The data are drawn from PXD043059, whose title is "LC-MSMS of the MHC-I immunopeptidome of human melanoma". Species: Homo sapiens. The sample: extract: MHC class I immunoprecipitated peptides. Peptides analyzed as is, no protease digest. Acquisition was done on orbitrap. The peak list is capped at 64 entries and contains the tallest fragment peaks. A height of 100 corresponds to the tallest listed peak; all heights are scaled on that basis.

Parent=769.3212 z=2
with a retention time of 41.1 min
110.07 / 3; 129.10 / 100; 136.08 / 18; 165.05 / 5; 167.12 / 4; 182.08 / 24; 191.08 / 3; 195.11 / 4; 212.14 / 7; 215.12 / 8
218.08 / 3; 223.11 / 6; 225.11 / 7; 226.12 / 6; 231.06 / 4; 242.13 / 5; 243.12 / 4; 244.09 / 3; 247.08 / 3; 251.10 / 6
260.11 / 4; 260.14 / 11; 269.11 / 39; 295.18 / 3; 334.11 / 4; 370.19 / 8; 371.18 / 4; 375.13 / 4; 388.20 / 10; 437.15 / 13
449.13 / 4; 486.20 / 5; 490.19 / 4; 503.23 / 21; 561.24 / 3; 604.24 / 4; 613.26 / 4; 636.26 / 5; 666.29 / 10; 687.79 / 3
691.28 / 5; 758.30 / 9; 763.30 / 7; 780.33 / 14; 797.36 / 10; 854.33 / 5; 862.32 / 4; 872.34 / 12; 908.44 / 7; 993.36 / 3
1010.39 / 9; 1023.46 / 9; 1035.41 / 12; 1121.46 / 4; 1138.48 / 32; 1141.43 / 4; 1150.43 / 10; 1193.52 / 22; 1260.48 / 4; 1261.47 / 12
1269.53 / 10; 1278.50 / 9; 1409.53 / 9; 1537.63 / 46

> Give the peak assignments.
182.08 -> y1, 269.11 -> y2, 758.30 -> y6, 872.34 -> y7, 1035.41 -> y8, 1150.43 -> y9, 1278.50 -> y10, 1409.53 -> y11, 260.14 -> b2, 388.20 -> b3, 503.23 -> b4, 666.29 -> b5, 780.33 -> b6, 908.44 -> b7, 1023.46 -> b8, 1138.48 -> b9, 1269.53 -> b10, 251.10 -> y2-H2O, 854.33 -> y7-H2O, 1260.48 -> y10-H2O, 1261.47 -> y10-NH3, 242.13 -> b2-H2O, 243.12 -> b2-NH3, 370.19 -> b3-H2O, 371.18 -> b3-NH3, 486.20 -> b4-NH3, 763.30 -> b6-NH3, 1121.46 -> b9-NH3, 561.24 -> b9-NH3²⁺, 1537.63 -> parent, 231.06 -> int(DD), 244.09 -> int(QD), 247.08 -> int(DM), 260.11 -> int(MQ), 334.11 -> int(DMS), 375.13 -> int(MQD), 449.13 -> int(DDMS), 490.19 -> int(KDDM), 136.08 -> Y immonium

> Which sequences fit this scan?
KMQDYNKDDMSY
Reliability: 99%

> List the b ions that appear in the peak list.
b2, b3, b4, b5, b6, b7, b8, b9 and b10.